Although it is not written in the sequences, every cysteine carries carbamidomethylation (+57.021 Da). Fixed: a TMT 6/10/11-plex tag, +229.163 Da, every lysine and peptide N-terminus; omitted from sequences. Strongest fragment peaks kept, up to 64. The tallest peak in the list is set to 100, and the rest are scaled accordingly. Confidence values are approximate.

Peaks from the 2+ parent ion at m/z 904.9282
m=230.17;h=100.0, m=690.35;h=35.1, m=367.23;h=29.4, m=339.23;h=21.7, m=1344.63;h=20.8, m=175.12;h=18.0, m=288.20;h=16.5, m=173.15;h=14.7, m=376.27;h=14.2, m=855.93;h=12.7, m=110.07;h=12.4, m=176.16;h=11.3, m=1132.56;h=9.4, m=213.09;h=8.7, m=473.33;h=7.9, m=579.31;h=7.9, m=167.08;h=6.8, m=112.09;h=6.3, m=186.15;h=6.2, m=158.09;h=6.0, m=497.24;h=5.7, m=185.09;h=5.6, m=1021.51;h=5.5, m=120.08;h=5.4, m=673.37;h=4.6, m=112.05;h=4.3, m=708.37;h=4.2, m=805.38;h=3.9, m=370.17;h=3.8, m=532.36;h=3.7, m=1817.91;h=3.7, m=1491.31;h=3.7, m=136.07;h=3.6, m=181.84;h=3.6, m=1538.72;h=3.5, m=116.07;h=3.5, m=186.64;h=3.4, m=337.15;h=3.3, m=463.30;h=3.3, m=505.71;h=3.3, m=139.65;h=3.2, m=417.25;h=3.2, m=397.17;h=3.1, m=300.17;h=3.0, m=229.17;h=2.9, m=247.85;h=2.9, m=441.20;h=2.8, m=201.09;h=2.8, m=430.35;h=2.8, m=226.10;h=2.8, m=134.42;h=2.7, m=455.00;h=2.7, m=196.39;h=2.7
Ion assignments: 110.07 immonium H, 112.09 immonium R-NH3, 120.08 immonium F, 158.09 y1-NH3, 175.12 y1, 185.09 int(PD-CO), 213.09 int(PD), 230.17 tag ion, 288.20 y2, 339.23 a1, 367.23 b1, 417.25 y3, 441.20 int(PDVE), 579.31 b3, 690.35 y6-H3PO4, 805.38 y7-H3PO4, 855.93 precursor-H3PO4 2+, 1021.51 b7, 1132.56 y10-H3PO4, 1344.63 y12-H3PO4
Sequences that fit:
* HPDVEVDGFS[Phospho]ELR (very strong, 99%)
Formula: C73[13C]4H119N19[15N]O28P; Theoretical neutral mass: 1807.8345 Da; Share of listed intensity explained: 68%; Cleavages seen: 6 of 12; Order not shown by the fragments: P2-D3, V4-D7, G8-S10

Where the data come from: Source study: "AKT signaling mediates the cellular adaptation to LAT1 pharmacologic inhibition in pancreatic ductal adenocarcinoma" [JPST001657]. The material is from Homo sapiens. Peptides were generated by digestion with trypsin. Data acquired on Q Exactive.